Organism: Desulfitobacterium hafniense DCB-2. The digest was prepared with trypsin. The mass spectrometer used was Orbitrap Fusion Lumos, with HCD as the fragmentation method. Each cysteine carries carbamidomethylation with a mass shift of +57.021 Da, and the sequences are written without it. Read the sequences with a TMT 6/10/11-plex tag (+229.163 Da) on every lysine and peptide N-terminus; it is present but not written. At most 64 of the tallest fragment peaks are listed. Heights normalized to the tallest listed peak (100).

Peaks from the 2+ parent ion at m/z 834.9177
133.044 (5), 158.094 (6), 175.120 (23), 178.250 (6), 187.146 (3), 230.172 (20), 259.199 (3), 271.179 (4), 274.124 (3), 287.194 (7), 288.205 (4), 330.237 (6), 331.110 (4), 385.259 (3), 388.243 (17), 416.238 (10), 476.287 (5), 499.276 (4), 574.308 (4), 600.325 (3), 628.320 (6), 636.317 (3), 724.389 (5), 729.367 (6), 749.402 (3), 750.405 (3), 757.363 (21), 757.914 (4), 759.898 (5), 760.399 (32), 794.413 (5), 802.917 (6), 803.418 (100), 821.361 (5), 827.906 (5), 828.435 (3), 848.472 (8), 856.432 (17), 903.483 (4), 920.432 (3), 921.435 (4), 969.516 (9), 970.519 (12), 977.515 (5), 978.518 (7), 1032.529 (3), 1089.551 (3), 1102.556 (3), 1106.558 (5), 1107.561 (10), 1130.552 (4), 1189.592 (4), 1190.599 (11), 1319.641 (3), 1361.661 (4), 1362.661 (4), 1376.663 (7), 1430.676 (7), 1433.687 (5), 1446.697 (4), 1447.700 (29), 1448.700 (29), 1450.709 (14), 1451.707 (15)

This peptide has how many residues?
12 residues long.

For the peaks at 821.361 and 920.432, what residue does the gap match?
The gap amounts to 99.071; the matching residue is valine (V) at residue mass 99.068.

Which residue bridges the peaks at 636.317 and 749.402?
The spacing of 113.085 matches leucine or isoleucine (L/I), whose residue mass is 113.084.

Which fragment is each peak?
175.120: y1
288.205: y2
476.287: y4
636.317: y5
749.402: y6
848.472: y7
977.515: y8
1106.558: y9
287.194: b1
416.238: b2
821.361: b5
920.432: b6
158.094: y1-NH3
271.179: y2-NH3
1189.592: y10-CH4SO
499.276: b3-CH4SO
628.320: b4-CH4SO
757.363: b5-CH4SO
856.432: b6-CH4SO
969.516: b7-CH4SO
259.199: a1
388.243: a2
802.917: precursor-CH4SO^2
133.044: immonium C(cam)
230.172: cleaved tag

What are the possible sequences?
* GEM[Oxidation]EEVLCSTLR, 99%

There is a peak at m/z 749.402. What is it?
m/z 749.402, ion y6, the last 6 residues (LCSTLR), charge 1+.

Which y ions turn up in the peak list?
y1, y2, y4, y5, y6, y7, y8 and y9.

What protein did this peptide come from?
Branched-chain-amino-acid aminotransferase (ilvE, B8FU94), residues 69 to 80.